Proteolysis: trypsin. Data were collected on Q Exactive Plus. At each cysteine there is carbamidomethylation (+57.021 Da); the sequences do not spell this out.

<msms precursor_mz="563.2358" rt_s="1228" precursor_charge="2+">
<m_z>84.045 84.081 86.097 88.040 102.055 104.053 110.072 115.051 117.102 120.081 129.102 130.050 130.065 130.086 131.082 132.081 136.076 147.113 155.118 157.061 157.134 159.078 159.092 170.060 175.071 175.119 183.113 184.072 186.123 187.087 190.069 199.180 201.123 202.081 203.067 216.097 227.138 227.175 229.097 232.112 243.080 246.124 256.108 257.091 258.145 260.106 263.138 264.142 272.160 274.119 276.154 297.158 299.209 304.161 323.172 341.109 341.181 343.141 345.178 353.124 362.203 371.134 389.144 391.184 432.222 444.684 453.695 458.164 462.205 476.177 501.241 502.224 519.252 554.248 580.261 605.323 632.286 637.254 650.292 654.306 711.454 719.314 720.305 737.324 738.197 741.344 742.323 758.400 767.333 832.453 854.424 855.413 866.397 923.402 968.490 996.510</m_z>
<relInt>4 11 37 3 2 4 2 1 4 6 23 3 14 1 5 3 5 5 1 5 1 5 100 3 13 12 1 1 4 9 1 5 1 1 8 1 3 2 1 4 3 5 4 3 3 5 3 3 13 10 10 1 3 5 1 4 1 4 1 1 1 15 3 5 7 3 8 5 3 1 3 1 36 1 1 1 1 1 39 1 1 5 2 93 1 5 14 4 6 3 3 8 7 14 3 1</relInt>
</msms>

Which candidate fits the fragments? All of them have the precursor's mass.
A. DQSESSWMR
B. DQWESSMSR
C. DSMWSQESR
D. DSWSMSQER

Final answer: D, DSWSMSQER. Matched b and y ion counts: 1 for A, 1 for B, 5 for C and 11 for D.

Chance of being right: 0.99
What each peak is: y1 175.119, y2 304.161, y3 432.222, y4 519.252, y5 650.292, y6 737.324, y7 923.402, y7²⁺ 462.205, b2 203.067, b3 389.144, b4 476.177, y4-H2O 501.241, y4-NH3 502.224, y5-H2O 632.286, y6-H2O 719.314, y7-NH3²⁺ 453.695, b3-H2O 371.134, b4-H2O 458.164, a1 88.040, a2 175.071, internal-SQ 216.097, internal-SW-CO 246.124, internal-SW-H2O 256.108, internal-SW 274.119, imm E-H2O 84.045, imm E 102.055, imm M 104.053, imm W 159.092
Apparently also in the isolation window: SAIISTYNEK, 2+, precursor 563.29. Ions: y1 147.113, b2 159.078, b3 272.160, y2 276.154, y5 654.306, y6 741.344, y7 854.424